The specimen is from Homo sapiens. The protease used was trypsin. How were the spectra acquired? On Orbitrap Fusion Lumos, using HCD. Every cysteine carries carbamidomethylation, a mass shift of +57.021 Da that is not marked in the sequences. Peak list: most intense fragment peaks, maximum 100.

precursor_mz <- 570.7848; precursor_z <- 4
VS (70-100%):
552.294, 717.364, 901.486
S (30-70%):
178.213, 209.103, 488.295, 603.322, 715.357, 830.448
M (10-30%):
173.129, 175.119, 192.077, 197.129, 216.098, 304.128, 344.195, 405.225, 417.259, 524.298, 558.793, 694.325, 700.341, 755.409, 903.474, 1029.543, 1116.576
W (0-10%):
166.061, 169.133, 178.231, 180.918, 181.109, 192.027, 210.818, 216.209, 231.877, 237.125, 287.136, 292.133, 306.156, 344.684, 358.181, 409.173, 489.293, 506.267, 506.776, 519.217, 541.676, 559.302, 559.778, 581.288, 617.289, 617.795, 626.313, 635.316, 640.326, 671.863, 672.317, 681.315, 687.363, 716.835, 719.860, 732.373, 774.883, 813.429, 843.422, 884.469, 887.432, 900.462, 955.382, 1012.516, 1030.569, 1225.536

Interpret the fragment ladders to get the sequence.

The precursor's neutral mass is 2279.110 Da, given m/z 570.7848 and charge 4+.

y series, C-terminal end first, starting from the mass of water plus a proton (19.018):
y1 175.119: +156.101 = R
y? 417.259: +242.140 = a gap (could be E + L/I, or K + N, in either order)
y? 488.295: +71.036 = A
y? 603.322: +115.027 = D
y? 717.364: +114.042 = N
y? 830.448: +113.084 = L/I
y? 901.486: +71.038 = A
y? 1029.543: +128.057 = Q
y? 1116.576: +87.033 = S
Last y -> MH+ (whole peptide): 1163.54 = a gap (residues unknown)

From the N-terminus, the b series, with one proton (1.007) as its origin:
b2 209.103: +208.096 = a gap (could be A + H, in either order)
b3 306.156: +97.053 = P
b4 405.225: +99.069 = V
b5 552.294: +147.069 = F
b6 715.357: +163.063 = Y
b7 843.422: +128.065 = Q

Given the precursor mass, the b ion at 843.422 and the y ion at 1116.576 break bonds that are 321.13 apart: a gap (residues unknown)

Combined: <208.096>PVFYQ<321.13>SQALNDA<242.140>R. These steps give only the mass of each gap. I and L are not distinguished.

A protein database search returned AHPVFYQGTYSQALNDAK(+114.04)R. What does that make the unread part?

AH accounts for the 208.096 gap (calc. 208.096).
GTY accounts for the 321.13 gap (calc. 321.132).
K(+114.04) accounts for the 242.140 gap (calc. 242.138).
The whole peptide comes to 2279.108 Da, against 2279.110 measured.

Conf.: very strong, 99%
Ion assignments:
  175.119 y1
  417.259 y2
  488.295 y3
  603.322 y4
  717.364 y5
  830.448 y6
  901.486 y7
  1029.543 y8
  1116.576 y9
  558.793 y9 2+
  640.326 y10 2+
  209.103 b2
  306.156 b3
  405.225 b4
  552.294 b5
  715.357 b6
  358.181 b6 2+
  843.422 b7
  700.341 y5-NH3
  813.429 y6-NH3
  1012.516 y8-NH3
  506.267 y8-H2O 2+
  774.883 y13-NH3 2+
  617.289 b11-H2O 2+
  681.315 b12-H2O 2+
  716.835 b13-H2O 2+
  181.109 a2
  524.298 a5
  687.363 a6
  169.133 internal PV-CO
  197.129 internal PV
  216.098 internal SQ
  287.136 internal QGT
  344.195 internal PVF
  409.173 internal GTYS
  635.316 internal PVFYQ
  617.795 b11-H2O 2+ M+1